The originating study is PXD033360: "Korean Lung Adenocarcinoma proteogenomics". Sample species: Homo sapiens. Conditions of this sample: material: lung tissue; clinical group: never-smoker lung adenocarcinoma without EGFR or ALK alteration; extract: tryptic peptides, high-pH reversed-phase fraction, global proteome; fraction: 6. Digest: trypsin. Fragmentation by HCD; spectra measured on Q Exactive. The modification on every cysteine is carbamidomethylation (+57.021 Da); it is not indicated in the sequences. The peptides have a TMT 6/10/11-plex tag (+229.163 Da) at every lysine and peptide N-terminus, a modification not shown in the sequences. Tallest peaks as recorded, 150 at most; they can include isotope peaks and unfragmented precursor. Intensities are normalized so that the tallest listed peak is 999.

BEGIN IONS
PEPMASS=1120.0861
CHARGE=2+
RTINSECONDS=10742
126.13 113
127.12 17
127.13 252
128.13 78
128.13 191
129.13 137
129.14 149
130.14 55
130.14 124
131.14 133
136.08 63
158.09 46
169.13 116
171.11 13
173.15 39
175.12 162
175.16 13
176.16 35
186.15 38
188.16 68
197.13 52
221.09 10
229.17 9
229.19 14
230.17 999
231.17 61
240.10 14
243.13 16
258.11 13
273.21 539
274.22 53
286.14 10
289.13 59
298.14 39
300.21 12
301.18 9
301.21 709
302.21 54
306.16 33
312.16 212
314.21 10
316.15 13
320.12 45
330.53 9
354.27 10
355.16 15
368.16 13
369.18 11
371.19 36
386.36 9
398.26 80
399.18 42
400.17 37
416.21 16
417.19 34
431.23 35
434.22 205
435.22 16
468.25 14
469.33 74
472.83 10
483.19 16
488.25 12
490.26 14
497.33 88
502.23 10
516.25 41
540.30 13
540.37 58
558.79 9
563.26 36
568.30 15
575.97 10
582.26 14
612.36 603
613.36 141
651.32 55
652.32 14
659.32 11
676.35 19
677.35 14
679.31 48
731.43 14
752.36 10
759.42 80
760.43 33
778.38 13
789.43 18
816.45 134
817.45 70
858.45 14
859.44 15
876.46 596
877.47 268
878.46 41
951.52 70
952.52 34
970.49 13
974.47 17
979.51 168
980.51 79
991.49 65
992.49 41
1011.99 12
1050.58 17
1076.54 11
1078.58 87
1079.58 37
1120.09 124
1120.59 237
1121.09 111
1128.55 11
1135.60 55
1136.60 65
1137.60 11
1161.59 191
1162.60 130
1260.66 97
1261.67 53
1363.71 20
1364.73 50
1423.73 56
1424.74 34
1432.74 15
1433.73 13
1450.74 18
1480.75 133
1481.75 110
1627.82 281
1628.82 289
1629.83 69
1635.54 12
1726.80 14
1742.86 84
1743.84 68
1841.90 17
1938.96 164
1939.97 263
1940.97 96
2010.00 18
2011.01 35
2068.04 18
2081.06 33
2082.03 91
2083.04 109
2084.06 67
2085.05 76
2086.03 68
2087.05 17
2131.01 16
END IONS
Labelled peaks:
| m/z | ion |
|---|---|
| 126.13 | reporter |
| 127.12 | reporter |
| 127.13 | reporter |
| 128.13 | reporter |
| 128.13 | reporter |
| 129.13 | reporter |
| 129.14 | reporter |
| 130.14 | reporter |
| 130.14 | reporter |
| 131.14 | reporter |
| 136.08 | imm Y |
| 158.09 | y1-NH3 |
| 169.13 | internal PV-CO |
| 171.11 | internal GI |
| 175.12 | y1 |
| 197.13 | internal PV |
| 221.09 | internal GY |
| 230.17 | whole tag |
| 231.17 | whole tag 13C |
| 240.10 | internal EQ-H2O |
| 243.13 | internal LE |
| 258.11 | internal EQ |
| 273.21 | a1 |
| 274.22 | a1 13C |
| 286.14 | internal GID |
| 289.13 | y2-NH3 |
| 298.14 | internal IDS-H2O |
| 301.21 | b1 |
| 302.21 | b1 13C |
| 306.16 | y2 |
| 312.16 | internal PVD |
| 314.21 | internal SIL |
| 316.15 | internal IDS |
| 320.12 | internal DFG |
| 368.16 | internal FGY |
| 371.19 | internal LEQ |
| 398.26 | b2 |
| 416.21 | y3-H2O |
| 417.19 | y3-NH3 |
| 434.22 | y3 |
| 435.22 | y3 13C |
| 469.33 | a3 |
| 483.19 | internal DFGY |
| 497.33 | b3 |
| 502.23 | internal LEQM |
| 516.25 | internal PVDFG |
| 563.26 | y4 |
| 612.36 | b4 |
| 613.36 | b4 13C |
| 659.32 | y5-NH3 |
| 676.35 | y5 |
| 677.35 | y5 13C |
| 679.31 | internal PVDFGY |
| 731.43 | a5 |
| 759.42 | b5 |
| 760.43 | b5 13C |
| 789.43 | y6 |
| 816.45 | b6 |
| 817.45 | b6 13C |
| 858.45 | y7-H2O |
| 859.44 | y7-NH3 |
| 876.46 | y7 |
| 877.47 | y7 13C |
| 878.46 | y7 13C2 |
| 951.52 | a7 |
| 952.52 | a7 13C |
| 974.47 | y8-NH3 |
| 979.51 | b7 |
| 980.51 | b7 13C |
| 991.49 | y8 |
| 992.49 | y8 13C |
| 1050.58 | a8 |
| 1078.58 | b8 |
| 1079.58 | b8 13C |
| 1120.09 | prec²⁺ |
| 1120.59 | prec²⁺ 13C |
| 1121.09 | prec²⁺ 13C2 |
| 1135.60 | b9 |
| 1136.60 | b9 13C |
| 1137.60 | b9 13C2 |
| 1161.59 | y10 |
| 1162.60 | y10 13C |
| 1260.66 | y11 |
| 1261.67 | y11 13C |
| 1363.71 | b11 |
| 1423.73 | y12 |
| 1424.74 | y12 13C |
| 1432.74 | b12-H2O |
| 1450.74 | b12 |
| 1480.75 | y13 |
| 1481.75 | y13 13C |
| 1627.82 | y14 |
| 1628.82 | y14 13C |
| 1629.83 | y14 13C2 |
| 1742.86 | y15 |
| 1938.96 | y17 |
| 1939.97 | y17 13C |
| 1940.97 | y17 13C2 |
Likeliest peptide: APVDFGYVGIDSILEQMR
Probability: 0.99
Modifications: only the fixed ones
Monoisotopic mass: 2238.1557 Da
Precursor mass error: +0.8 ppm
Share of listed intensity explained: 88%
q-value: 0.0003
From protein: Septin-9 (SEPTIN9, Q9UHD8)
Residues: 272-289
Precursor neutral mass: 2238.158 Da